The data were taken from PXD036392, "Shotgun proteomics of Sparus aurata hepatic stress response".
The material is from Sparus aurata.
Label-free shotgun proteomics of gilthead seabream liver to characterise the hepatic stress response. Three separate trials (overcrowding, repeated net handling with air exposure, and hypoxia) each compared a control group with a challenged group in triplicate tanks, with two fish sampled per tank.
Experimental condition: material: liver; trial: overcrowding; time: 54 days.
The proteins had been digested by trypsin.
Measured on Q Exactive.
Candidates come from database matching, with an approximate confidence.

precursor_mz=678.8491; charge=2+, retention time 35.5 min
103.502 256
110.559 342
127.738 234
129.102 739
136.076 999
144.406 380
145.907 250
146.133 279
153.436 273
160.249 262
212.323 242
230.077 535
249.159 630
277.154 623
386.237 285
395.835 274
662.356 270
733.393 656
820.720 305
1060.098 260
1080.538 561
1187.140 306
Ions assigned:
mz,ion
662.36,y6
733.39,y7 +A
1080.54,y10 +AEF
277.15,b2 +YL
129.10,y1-H2O
249.16,a2
136.08,Y immonium
Call: YLAEFATGNSRK
Assignment confidence: 0.90
Chemical formula: C60H93N17O19 | Share of listed intensity explained: 50% | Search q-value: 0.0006 | From protein: 14-3-3 protein epsilon (YWHAE, A0A671U3Q7) | Observed mass: 1355.684 Da | Order taken from the database: Y1-L2, A3-F5, T7-K12